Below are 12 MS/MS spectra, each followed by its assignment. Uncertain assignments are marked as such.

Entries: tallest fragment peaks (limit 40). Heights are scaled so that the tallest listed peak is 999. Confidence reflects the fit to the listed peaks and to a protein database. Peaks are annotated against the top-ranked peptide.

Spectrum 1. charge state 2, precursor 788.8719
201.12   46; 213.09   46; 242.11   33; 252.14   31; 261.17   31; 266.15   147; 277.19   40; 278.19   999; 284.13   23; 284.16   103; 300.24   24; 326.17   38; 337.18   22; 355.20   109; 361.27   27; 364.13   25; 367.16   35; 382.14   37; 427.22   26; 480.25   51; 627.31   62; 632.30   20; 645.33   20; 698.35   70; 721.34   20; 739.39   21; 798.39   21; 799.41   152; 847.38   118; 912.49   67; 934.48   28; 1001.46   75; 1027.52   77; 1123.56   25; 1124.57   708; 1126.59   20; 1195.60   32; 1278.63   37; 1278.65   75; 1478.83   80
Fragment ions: 278.19 [y2] | 1124.57 [y10] | 799.41 [y7] | 355.20 [b4-H3PO4] | 284.16 [b3-H3PO4] | 1027.52 [y9] | 1278.65 [y12-H3PO4] | 698.35 [y6] | 912.49 [y8] | 627.31 [y5] | 480.25 [y4] | 213.09 [int. PD] | 201.12 [b2] | 326.17 [int. PDL] | 382.14 [b3] | 1195.60 [y11] | 261.17 [y2-NH3] | 427.22 [int. PDLT] | 364.13 [b3-H2O] | 645.33 [int. PDLTAF]
First choice: LST(ph)APDLTAFSDPR(+6)
How sure: 0.95
Modifications: phosphorylation on T3 and a heavy SILAC label on R14 | Intensity explained: 77%

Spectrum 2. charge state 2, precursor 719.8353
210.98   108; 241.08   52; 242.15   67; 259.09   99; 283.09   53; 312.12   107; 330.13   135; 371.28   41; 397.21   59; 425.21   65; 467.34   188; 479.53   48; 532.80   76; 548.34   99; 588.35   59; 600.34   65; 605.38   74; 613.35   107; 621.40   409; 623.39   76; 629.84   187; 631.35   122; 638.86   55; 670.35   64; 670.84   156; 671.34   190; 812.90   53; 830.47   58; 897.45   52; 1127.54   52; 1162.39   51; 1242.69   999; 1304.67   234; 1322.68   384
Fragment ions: 467.34 [y4] | 670.84 [prec-H3PO4^2+] | 330.13 [b3] | 312.12 [b3-H2O] | 259.09 [b2] | 623.39 [y6-H3PO4] | 425.21 [b4-H2O] | 241.08 [b2-H2O]
First choice: EEALQM(ox)SS(ph)PGR(+6)K(+4)
How sure: 0.65
Lower-ranked matches: EEALQM(ox)S(ph)SPGR(+6)K(+4) (0.15); something unlisted (0.20)

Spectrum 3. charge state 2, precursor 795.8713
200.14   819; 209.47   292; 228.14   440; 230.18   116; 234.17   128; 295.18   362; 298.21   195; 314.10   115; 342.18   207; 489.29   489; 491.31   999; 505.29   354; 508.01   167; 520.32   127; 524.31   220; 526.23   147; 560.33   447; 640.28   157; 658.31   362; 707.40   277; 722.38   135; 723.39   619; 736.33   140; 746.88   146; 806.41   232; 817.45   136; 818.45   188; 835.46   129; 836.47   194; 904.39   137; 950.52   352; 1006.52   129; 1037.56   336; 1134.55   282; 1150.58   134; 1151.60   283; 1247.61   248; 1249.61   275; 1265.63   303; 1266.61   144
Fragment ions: -
First choice: none found

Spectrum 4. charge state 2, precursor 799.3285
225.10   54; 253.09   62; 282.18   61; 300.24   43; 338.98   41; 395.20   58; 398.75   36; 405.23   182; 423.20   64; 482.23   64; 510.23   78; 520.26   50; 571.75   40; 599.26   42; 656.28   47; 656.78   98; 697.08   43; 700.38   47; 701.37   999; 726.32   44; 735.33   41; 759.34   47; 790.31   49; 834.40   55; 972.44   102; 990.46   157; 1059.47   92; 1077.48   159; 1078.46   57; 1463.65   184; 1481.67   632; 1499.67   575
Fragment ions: 405.23 [y3] | 1077.48 [y9-H3PO4] | 990.46 [y8-H3PO4] | 510.23 [b5] | 482.23 [a5] | 423.20 [b4] | 395.20 [a4] | 834.40 [y6] | 520.26 [y4]
First choice: GLDHSSS(ph)WQDHSR(+6)
How sure: 0.45
Lower-ranked matches: GLDHSS(ph)SWQDHSR(+6) (0.40)

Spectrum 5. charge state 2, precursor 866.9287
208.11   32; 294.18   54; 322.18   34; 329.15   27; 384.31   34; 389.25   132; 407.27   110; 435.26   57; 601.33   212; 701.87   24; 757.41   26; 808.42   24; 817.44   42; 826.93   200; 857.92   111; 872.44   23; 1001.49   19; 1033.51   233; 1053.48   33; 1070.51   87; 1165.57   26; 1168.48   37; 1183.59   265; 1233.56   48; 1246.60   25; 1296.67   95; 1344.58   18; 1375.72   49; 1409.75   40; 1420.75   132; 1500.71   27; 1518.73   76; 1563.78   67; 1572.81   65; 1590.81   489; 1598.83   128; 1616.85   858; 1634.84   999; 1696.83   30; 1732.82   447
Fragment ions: 1183.59 [y10] | 857.92 [prec-H2O^2+] | 1070.51 [y9] | 1053.48 [b10] | 1165.57 [y10-H2O]
First choice: DAVYTLSAMTS(ph)GIR(+6)R(+6)
How sure: 0.15
Lower-ranked matches: DAVYTLSAMT(ph)SGIR(+6)R(+6) (0.15); something unlisted (0.70)

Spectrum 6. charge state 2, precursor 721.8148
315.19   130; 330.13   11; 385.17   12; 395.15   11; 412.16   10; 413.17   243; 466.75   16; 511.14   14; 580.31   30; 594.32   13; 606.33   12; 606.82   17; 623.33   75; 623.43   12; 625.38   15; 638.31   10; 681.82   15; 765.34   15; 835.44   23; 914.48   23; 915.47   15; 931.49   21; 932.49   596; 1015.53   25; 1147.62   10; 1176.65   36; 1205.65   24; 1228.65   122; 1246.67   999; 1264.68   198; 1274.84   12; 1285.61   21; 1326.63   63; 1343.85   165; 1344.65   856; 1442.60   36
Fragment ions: 932.49 [y9] | 413.17 [b3-H3PO4] | 580.31 [y5] | 1015.53 [y10-H3PO4] | 835.44 [y8] | 914.48 [y9-H2O] | 466.75 [y9^2+] | 765.34 [b7-H3PO4] | 915.47 [y9-NH3] | 511.14 [b3] | 330.13 [b2] | 638.31 [y11^2+]
First choice: S(ph)R(+6)T(ph)PPSAPSQSR(+6)
How sure: 0.90
Modifications: phosphorylation on S1, a heavy SILAC label on R2, phosphorylation on T3 and a heavy SILAC label on R12 | Intensity explained: 26%

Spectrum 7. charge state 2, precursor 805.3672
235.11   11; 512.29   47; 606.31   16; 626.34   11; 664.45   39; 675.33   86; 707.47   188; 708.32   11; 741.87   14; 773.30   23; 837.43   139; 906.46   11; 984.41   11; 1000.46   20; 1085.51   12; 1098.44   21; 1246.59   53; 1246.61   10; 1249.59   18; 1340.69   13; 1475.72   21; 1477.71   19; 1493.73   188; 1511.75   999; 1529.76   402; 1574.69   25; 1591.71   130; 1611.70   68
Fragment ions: 837.43 [y7] | 675.33 [b7-H3PO4] | 512.29 [y4] | 773.30 [b7] | 1098.44 [b10] | 1000.46 [b10-H3PO4] | 606.31 [b6] | 1340.69 [y12-H3PO4] | 906.46 [y8-H3PO4] | 626.34 [y5] | 984.41 [b9]
First choice: GNQSGR(+6)S(ph)PNNPFSR(+6)
How sure: 0.90
Modifications: a heavy SILAC label on R6, phosphorylation on S7 and a heavy SILAC label on R14 | Intensity explained: 15%

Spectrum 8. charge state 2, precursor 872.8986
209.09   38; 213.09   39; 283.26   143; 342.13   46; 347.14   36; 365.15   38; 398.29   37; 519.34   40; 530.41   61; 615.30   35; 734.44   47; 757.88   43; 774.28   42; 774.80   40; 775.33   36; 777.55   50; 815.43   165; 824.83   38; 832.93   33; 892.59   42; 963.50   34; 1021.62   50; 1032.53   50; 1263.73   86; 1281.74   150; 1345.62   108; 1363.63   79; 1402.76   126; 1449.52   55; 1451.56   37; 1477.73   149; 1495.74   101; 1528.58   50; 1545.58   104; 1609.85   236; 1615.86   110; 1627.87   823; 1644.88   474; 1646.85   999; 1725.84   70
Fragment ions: 1032.53 [y9-H3PO4] | 519.34 [y4] | 615.30 [b5] | 963.50 [y8]
First choice: K(+4)EESHS(ph)NDQSPQIR(+6)
How sure: 0.90
Modifications: a SILAC label on K1, phosphorylation on S6 and a heavy SILAC label on R14 | Intensity explained: 3%

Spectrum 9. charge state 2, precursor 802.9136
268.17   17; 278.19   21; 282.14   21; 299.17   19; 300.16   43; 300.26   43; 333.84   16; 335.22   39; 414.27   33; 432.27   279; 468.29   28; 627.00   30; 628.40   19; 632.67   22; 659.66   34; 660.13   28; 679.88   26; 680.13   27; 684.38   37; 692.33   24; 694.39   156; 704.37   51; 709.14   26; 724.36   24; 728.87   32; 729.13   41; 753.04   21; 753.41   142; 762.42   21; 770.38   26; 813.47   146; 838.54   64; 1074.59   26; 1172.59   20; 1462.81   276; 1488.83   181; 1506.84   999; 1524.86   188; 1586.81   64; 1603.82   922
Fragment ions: 694.39 [y6] | 813.47 [b9-H3PO4] | 468.29 [y4] | 1074.59 [y10-H3PO4] | 1172.59 [y10] | 268.17 [y2]
First choice: AAGAR(+6)PLTS(ph)PESLSR(+6)
How sure: 0.70
Lower-ranked matches: AAGAR(+6)PLT(ph)SPESLSR(+6) (0.05); something unlisted (0.25)

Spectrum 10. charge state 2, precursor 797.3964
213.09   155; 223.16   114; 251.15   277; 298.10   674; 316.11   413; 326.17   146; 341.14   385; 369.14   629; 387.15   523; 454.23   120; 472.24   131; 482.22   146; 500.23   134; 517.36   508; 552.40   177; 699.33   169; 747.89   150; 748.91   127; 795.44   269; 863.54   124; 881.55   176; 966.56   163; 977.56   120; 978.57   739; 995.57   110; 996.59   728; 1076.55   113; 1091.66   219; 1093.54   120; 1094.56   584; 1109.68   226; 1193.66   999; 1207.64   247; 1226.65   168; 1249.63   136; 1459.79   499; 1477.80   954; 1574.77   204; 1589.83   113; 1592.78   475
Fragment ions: 996.59 [y9-H3PO4] | 298.10 [b3-H2O] | 369.14 [b4-H2O] | 1094.56 [y9] | 387.15 [b4] | 316.11 [b3] | 1207.64 [y10] | 552.40 [y5-H3PO4] | 881.55 [y8-H3PO4] | 482.22 [b5-H2O] | 500.23 [b5] | 472.24 [a5] | 1076.55 [y9-H2O]
First choice: EADAIDDTLSS(ph)K(+4)LK(+4)
How sure: 0.55
Lower-ranked matches: EADAIDDTLS(ph)SK(+4)LK(+4) (0.30); something unlisted (0.15)

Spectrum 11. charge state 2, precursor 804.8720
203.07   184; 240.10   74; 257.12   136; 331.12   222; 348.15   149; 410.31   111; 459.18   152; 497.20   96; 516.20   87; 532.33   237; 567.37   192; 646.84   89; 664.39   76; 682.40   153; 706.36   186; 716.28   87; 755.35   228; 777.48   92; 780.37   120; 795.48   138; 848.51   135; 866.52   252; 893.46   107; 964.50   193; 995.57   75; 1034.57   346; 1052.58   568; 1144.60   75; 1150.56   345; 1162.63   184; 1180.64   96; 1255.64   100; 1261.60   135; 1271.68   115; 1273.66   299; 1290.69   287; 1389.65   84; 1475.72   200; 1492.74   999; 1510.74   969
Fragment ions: 1052.58 [y10-H3PO4] | 1150.56 [y10] | 866.52 [y8-H3PO4] | 331.12 [b3] | 964.50 [y8] | 567.37 [y5-H3PO4] | 203.07 [b2] | 682.40 [y6-H3PO4] | 459.18 [b4] | 795.48 [y7-H3PO4] | 1261.60 [y11-NH3] | 780.37 [y6] | 893.46 [y7] | 1180.64 [y11-H3PO4] | 716.28 [b7] | 516.20 [b5] | 1389.65 [y12-NH3] | 995.57 [y9-H3PO4]
First choice: SDQQGEALDSS(ph)QK(+4)K(+4)
How sure: 0.75
Lower-ranked matches: SDQQGEALDS(ph)SQK(+4)K(+4) (0.25)

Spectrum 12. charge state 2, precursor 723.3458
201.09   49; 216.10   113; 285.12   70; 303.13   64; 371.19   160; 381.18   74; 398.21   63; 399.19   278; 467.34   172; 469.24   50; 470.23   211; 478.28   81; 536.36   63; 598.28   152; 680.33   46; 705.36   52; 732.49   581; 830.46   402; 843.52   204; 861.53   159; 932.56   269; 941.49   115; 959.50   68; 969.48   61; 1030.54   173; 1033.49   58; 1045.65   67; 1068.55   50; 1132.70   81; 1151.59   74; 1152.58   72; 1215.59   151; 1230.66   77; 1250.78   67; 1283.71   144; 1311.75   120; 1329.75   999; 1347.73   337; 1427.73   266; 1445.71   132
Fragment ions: 1215.59 [y11-H3PO4] | 478.28 [y4] | 969.48 [y9-CH4SO] | 1033.49 [y9] | 1068.55 [b10-H3PO4]
First choice: K(+4)T(ph)VSFSSM(ox)PTEK(+4)
How sure: 0.60
Lower-ranked matches: K(+4)TVS(ph)FSSM(ox)PTEK(+4) (0.15); K(+4)TVSFS(ph)SM(ox)PTEK(+4) (0.05); something unlisted (0.20)

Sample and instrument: The biological material was derived from Homo sapiens. The enzyme used for digestion was trypsin. Data were collected on Q Exactive HF-X. Multiply charged fragments may be listed at their singly charged m/z, since the data were charge-deconvoluted.